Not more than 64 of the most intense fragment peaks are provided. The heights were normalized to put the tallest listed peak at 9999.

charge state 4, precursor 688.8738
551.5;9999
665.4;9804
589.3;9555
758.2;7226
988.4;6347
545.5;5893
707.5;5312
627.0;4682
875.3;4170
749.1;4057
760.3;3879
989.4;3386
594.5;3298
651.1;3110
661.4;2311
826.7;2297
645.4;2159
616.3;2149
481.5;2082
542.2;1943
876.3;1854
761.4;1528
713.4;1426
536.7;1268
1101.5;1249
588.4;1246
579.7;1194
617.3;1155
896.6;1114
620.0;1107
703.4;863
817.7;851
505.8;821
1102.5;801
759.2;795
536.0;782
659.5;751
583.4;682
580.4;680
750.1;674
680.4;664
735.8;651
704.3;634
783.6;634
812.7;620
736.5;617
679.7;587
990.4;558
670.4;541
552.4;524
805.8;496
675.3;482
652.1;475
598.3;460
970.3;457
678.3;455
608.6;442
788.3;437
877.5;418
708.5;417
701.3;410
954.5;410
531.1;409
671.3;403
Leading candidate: [TMT6plex]-RAAATFNPELITHILDGSPENTR, probability 99%
PTMs: a TMT 6/10/11-plex tag on the N-terminus
Elemental formula: C117[13C]4H195N34[15N]O38
Calculated monoisotopic mass: 2751.4507 Da
Precursor error: +5.6 ppm
Explained intensity: 71%
Observed mass: 2751.466 Da
Order not shown by the fragments: R1-N7, P8-E9, P19-R23
Peaks accounted for:
551.5;9999 = b13^3 or y10^2
665.4;9804 = b16^3
589.3;9555 = b14^3
758.2;7226 = b12^2
988.4;6347 = y9
545.5;5893 = unknown
707.5;5312 = b11^2
627.0;4682 = b15^3
875.3;4170 = y8
749.1;4057 = unknown
760.3;3879 = y7
989.4;3386 = y9 isotope
594.5;3298 = b9^2
651.1;3110 = b10^2
661.4;2311 = y12-18^2
826.7;2297 = b13^2 or b21^3
645.4;2159 = unknown
616.3;2149 = y5
481.5;2082 = b7^2
542.2;1943 = unknown
876.3;1854 = y8 isotope
761.4;1528 = y7 isotope
713.4;1426 = unknown
536.7;1268 = unknown
1101.5;1249 = y10
588.4;1246 = unknown
579.7;1194 = unknown
617.3;1155 = y5 isotope
896.6;1114 = y16^2
620.0;1107 = y11^2
703.4;863 = y6
817.7;851 = unknown
505.8;821 = unknown
1102.5;801 = y10 isotope
759.2;795 = unknown
536.0;782 = unknown
659.5;751 = unknown
583.4;682 = unknown
580.4;680 = unknown
750.1;674 = unknown
680.4;664 = unknown
735.8;651 = unknown
704.3;634 = unknown
783.6;634 = unknown
812.7;620 = unknown
736.5;617 = unknown
679.7;587 = unknown
990.4;558 = unknown
670.4;541 = y12^2
552.4;524 = unknown
805.8;496 = unknown
675.3;482 = unknown
652.1;475 = unknown
598.3;460 = unknown
970.3;457 = unknown
678.3;455 = unknown
608.6;442 = unknown
788.3;437 = unknown
877.5;418 = unknown
708.5;417 = unknown
701.3;410 = unknown
954.5;410 = unknown
531.1;409 = unknown
671.3;403 = unknown

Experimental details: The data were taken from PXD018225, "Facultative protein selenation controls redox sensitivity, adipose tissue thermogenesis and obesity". The sample derives from Mus musculus. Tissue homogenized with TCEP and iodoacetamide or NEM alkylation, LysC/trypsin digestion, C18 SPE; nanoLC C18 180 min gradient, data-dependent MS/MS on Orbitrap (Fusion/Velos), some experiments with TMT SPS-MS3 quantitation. Digested with trypsin. Instrument: LTQ Orbitrap Velos, CID. Fragment masses are of low resolution, good to about 0.5 m/z.